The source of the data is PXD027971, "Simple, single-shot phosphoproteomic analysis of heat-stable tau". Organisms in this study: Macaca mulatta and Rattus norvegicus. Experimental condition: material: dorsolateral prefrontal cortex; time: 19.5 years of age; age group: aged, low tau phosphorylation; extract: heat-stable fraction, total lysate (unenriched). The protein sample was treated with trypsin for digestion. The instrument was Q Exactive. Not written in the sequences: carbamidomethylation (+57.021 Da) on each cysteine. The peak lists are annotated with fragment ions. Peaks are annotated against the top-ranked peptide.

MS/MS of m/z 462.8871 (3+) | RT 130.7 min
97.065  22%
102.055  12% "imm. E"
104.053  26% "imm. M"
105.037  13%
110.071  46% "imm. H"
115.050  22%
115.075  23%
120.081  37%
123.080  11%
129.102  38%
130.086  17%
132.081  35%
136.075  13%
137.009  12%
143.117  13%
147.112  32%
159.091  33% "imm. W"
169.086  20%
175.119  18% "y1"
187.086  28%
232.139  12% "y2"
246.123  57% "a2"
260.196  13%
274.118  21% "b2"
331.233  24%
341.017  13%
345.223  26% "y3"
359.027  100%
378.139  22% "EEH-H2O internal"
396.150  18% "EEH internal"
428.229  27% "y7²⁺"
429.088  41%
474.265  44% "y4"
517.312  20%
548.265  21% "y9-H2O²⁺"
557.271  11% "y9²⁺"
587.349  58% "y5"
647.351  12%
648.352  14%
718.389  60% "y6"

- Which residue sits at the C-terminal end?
  Arginine, i.e. R.

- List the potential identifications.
  1) SWEEHMIEIGR (almost certain, 99%)